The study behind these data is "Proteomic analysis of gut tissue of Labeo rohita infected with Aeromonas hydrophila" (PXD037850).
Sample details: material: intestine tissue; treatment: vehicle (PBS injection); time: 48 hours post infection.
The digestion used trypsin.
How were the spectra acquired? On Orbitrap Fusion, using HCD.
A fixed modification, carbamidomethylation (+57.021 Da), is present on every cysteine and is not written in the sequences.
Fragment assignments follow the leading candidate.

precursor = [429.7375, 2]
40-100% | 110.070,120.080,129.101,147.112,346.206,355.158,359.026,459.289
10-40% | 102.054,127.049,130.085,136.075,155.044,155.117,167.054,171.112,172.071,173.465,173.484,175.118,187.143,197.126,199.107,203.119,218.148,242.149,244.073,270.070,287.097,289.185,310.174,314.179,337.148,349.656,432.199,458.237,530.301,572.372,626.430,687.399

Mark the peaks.
129.101 -> y1-H2O; 130.085 -> y1-NH3; 147.112 -> y1; 155.044 -> b2-NH3; 172.071 -> b2; 218.148 -> y2; 242.149 -> int(IGA); 270.070 -> b3-NH3; 287.097 -> b3; 289.185 -> y3; 346.206 -> y4; 459.289 -> y5; 572.372 -> y6; 687.399 -> y7

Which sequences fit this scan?
GNDIIGAAK
Est. probability: 99%
Competing matches: none

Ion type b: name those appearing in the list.
b2 and b3.

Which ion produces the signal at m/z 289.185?
The ion observed at m/z 289.185 is y3. It represents the last 3 residues (AAK), charge 1+.

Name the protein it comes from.
Vinculin (ROHU_002322, A0A498NZL4), residues 916 to 924; number of other genes with the same peptide: 3.